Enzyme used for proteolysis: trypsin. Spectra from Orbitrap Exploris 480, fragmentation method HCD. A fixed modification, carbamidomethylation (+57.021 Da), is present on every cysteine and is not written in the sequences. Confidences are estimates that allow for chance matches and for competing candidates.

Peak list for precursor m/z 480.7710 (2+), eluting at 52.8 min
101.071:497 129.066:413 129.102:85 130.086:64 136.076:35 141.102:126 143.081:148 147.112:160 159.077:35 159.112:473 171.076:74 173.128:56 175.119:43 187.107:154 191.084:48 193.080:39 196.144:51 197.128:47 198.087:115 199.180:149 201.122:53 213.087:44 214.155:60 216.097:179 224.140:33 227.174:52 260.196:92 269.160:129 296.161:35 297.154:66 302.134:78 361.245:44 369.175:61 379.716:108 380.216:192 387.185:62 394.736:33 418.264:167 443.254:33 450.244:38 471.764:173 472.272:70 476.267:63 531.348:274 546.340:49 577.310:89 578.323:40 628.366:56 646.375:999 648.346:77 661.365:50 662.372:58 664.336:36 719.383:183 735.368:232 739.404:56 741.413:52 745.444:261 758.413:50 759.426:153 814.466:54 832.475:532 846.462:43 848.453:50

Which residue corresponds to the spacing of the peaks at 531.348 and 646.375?
The residue matching the gap of 115.027 is aspartate (D), residue mass 115.027.

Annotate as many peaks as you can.
147.112 is y1 | 260.196 is y2 | 361.245 is y3 | 418.264 is y4 | 531.348 is y5 | 646.375 is y6 | 745.444 is y7 | 832.475 is y8 | 129.066 is b2 | 216.097 is b3 | 129.102 is y1-18 | 130.086 is y1-17 | 628.366 is y6-18 | 814.466 is y8-18 | 443.254 is y9-18^2 | 198.087 is b3-18 | 297.154 is b4-18 | 101.071 is a2 | 471.764 is precursor-18^2 | 159.077 is AS internal | 159.112 is SV-28 internal | 187.107 is SV internal | 302.134 is SVD internal | 387.185 is DLGT internal

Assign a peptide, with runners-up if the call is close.
- GASVDLGTIK, secure

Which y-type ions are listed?
y1, y2, y3, y4, y5, y6, y7 and y8.

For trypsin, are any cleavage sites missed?
There are none.

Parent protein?
Ferrienterobactin receptor (fepA_2, A0A6N2RKP8, Bacteroides intestinalis), residues 90 to 99 (shared; other genes: 3).